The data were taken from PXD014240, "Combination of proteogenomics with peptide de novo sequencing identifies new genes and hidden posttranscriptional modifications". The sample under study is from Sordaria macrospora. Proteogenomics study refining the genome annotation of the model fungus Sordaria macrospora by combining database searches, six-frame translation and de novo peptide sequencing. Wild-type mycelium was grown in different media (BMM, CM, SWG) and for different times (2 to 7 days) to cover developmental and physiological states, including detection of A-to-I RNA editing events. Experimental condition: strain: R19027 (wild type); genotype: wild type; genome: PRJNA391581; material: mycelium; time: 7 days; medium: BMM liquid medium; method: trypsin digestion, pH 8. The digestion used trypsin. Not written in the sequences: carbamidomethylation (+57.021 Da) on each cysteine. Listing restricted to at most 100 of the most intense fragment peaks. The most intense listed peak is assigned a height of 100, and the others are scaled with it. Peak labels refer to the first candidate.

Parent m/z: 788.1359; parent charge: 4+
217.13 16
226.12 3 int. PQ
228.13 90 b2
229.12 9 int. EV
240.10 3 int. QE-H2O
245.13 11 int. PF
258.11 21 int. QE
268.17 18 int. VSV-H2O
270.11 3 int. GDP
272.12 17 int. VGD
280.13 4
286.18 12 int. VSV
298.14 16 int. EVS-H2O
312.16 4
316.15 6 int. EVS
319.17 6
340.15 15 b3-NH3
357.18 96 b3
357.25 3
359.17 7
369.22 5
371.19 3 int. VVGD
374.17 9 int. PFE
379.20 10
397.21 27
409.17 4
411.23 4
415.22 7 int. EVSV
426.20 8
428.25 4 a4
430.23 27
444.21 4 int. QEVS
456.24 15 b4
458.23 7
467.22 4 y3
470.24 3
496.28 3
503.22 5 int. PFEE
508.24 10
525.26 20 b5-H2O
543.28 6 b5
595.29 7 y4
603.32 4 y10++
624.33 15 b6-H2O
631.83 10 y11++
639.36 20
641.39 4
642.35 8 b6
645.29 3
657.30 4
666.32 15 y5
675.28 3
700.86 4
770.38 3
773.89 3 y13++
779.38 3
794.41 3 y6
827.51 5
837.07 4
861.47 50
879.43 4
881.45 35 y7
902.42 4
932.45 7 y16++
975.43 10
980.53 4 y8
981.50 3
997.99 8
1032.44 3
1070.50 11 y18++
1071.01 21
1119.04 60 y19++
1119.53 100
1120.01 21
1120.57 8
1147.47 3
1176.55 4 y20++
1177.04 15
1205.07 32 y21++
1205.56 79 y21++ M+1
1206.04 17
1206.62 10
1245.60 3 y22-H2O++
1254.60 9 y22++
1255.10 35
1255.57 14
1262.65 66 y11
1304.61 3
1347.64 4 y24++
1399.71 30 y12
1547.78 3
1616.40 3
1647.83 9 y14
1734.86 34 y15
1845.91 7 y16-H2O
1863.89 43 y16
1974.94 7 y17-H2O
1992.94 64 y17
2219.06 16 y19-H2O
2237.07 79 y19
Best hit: VQEVSVVGDPFEESTFHGPQVSKAQYER - 0.99
Molecular formula: C139H209N37O47; Monoisotopic mass: 3148.5102 Da; Error: +1.4 ppm; Backbone bonds with an ion: 23 of 27; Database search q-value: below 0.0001; Species: Sordaria macrospora; Observed mass: 3148.514 Da; Stretches of unproven order: V1-Q2, P19-Q20, Y26-R28